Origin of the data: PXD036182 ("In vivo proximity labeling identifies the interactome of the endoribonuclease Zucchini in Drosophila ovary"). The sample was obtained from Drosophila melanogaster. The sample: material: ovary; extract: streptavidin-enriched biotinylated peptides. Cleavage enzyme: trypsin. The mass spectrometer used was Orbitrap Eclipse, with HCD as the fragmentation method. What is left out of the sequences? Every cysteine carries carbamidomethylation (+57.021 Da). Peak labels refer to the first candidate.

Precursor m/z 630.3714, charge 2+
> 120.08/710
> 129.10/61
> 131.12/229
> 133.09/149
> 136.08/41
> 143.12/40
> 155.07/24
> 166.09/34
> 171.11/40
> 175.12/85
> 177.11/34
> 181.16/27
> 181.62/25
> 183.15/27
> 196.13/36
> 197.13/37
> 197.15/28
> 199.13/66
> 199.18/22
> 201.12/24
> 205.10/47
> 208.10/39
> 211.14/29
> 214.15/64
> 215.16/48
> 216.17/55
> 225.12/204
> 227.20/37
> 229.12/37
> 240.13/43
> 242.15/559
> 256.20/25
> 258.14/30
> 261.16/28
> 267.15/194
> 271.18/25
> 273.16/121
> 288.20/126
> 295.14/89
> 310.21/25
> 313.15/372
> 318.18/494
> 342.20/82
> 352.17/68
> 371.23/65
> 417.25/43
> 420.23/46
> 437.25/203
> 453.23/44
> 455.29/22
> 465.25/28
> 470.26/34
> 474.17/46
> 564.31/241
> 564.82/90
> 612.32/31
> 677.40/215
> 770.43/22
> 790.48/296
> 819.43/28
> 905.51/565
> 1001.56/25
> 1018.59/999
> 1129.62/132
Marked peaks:
y1 +R: 175.12
y2 +L: 288.20
y3 +E: 417.25
y4 +F: 564.31
y5 +L: 677.40
y6 +L: 790.48
y7 +D: 905.51
y8 +I: 1018.59
b2 +LQ: 242.15
b4 +ID: 470.26
y2-NH3: 271.18
y8-NH3: 1001.56
y9-NH3: 1129.62
y9-H2O++: 564.82
b2-NH3: 225.12
b4-NH3: 453.23
a2: 214.15
internal-ID-CO: 201.12
internal-ID: 229.12
internal-LF: 261.16
internal-IDL: 342.20
internal-IDLL: 455.29
immonium F: 120.08
Putative peptide: LQIDLLFELR
Match probability: 99%
Competing matches: nothing close
PTMs: none; Chemical formula: C59H98N14O16; Theoretical neutral mass: 1258.7285 Da; Precursor mass error: -0.2 ppm; Bond coverage: 8 of 9; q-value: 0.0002; Protein's organism: Drosophila melanogaster; Precursor neutral mass: 1258.728 Da; Residues whose order the peaks leave open: L1-Q2